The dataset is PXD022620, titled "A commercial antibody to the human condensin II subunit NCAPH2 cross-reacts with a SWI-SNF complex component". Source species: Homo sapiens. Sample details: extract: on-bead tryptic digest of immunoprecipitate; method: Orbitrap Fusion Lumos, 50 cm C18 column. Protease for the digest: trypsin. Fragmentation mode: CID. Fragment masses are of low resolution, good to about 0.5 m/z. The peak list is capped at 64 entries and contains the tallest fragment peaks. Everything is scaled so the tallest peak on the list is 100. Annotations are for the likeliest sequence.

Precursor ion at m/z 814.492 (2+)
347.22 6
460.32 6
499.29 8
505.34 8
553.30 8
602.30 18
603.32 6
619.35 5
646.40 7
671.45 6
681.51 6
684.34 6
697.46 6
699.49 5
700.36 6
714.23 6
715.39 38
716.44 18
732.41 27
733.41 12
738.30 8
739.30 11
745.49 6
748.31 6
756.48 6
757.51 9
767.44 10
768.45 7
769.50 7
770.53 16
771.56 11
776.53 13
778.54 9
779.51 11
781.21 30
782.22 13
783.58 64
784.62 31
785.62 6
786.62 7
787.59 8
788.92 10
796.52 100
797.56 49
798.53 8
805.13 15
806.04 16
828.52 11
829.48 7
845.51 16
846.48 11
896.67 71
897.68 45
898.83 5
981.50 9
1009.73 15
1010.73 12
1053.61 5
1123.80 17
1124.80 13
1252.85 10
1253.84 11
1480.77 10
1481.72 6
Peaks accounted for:
y4	460.32
y9++	505.34
b5-NH3	602.30
b5-NH3 isotope	603.32
b5	619.35
b6-NH3	715.39
b6-NH3 isotope	716.44
b6	732.41
b6 isotope	733.41
y13++	757.51
y7	783.58
y7 isotope	784.62
b7-NH3	828.52
b7-NH3 isotope	829.48
b7	845.51
b7 isotope	846.48
y8	896.67
y8 isotope	897.68
y9	1009.73
y10	1124.80
y11	1253.84
Best match: NFIEN(+0.98)IIPIIISLK
Certainty: 50%
Next best: N(+0.98)FIENIIPIIISLK 35%; none of these 15%
Source protein: Condensin-2 complex subunit D3 (NCAPD3, P42695)
Position in protein: 1196-1209
Neutral mass: 1626.969 Da